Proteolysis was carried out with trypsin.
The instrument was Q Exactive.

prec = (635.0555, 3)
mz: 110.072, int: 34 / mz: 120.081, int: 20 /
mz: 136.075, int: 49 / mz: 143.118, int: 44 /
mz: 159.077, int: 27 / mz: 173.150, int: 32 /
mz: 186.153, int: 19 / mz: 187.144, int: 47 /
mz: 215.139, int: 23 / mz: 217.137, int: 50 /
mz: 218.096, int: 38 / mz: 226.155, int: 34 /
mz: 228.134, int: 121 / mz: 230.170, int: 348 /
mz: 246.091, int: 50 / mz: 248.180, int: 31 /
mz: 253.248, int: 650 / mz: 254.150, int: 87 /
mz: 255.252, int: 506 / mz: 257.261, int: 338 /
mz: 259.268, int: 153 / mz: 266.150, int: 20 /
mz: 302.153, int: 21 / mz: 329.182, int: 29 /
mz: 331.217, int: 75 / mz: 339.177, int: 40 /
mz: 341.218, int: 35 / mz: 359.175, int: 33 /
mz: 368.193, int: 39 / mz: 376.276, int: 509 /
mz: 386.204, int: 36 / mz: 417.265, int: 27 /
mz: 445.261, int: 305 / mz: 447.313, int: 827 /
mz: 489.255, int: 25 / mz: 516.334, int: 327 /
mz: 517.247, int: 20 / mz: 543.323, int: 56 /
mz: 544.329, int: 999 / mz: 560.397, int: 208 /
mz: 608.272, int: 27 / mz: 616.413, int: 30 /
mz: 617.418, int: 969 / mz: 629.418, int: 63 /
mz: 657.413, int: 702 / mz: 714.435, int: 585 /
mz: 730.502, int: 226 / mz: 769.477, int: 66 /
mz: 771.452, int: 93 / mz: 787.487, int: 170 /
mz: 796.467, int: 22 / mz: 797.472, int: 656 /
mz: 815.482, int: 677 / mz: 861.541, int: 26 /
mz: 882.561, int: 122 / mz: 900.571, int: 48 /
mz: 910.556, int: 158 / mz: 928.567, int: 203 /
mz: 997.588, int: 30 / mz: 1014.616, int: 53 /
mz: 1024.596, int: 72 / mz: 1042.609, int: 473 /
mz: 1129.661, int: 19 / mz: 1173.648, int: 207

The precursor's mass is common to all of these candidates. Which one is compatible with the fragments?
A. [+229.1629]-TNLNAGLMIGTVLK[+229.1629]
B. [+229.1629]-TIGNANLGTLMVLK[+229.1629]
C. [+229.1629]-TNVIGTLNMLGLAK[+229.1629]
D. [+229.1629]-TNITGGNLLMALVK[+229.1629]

The peptide is [+229.1629]-TNVIGTLNMLGLAK[+229.1629] (C). In terms of matched b and y ions, the counts are 3 for A, 2 for B, 15 for C and 3 for D.

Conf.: near certain, 99%
Marked peaks: 159.077 GT internal, 187.144 TL-CO internal, 215.139 TL internal, 218.096 NM-CO internal, 228.134 LN internal, 230.170 whole tag, 246.091 NM internal, 302.153 MLG internal, 329.182 TLN internal, 331.217 b1, 359.175 LNM internal, 376.276 y1, 386.204 GTLN internal, 417.265 a2, 445.261 b2, 447.313 y2, 516.334 a3, 544.329 b3, 560.397 y3, 617.418 y4, 629.418 a4, 657.413 b4, 714.435 b5, 730.502 y5, 787.487 a6, 797.472 b6-H2O, 815.482 b6, 861.541 y6, 900.571 a7, 910.556 b7-H2O, 928.567 b7, 1014.616 a8, 1024.596 b8-H2O, 1042.609 b8, 1173.648 b9